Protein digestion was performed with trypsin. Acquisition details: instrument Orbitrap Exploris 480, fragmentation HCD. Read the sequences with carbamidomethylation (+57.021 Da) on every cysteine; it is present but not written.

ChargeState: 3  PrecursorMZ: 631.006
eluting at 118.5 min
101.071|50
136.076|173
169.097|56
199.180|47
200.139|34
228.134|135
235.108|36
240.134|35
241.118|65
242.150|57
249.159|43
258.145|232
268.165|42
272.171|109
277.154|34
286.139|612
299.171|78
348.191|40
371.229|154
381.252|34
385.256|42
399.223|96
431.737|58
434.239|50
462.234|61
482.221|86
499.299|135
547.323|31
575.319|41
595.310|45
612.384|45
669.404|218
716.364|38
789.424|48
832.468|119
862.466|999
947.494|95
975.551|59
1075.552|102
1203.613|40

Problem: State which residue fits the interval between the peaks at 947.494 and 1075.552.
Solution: Delta = 128.058; match: glutamine (Q) (residue mass 128.059).

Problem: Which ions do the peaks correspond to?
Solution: y(2)+ +PR 272.171; y(3)+ +L 385.256; y(4)+ +N 499.299; y(5)+ +L 612.384; y(6)+ +G 669.404; y(7)+ +Y 832.468; y(8)+ +D 947.494; y(9)+ +Q 1075.552; y(10)+ +Q 1203.613; b(3)+ +GGI 228.134; b(4)+ +A 299.171; b(5)+ +Y 462.234; b(6)+ +I 575.319; a(3)+ 200.139; a(5)+ 434.239; a(6)+ 547.323; internal-GIA 242.150; internal-IAY 348.191; imm. Q 101.071; imm. Y 136.076

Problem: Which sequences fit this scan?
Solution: GGIAYILQQDYGLNLPR
Confidence: 0.99

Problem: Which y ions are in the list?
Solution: y2, y3, y4, y5, y6, y7, y8, y9 and y10.

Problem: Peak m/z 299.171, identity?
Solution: Ion b(4)+ is the peak at m/z 299.171: the first 4 residues (GGIA), charge 1+.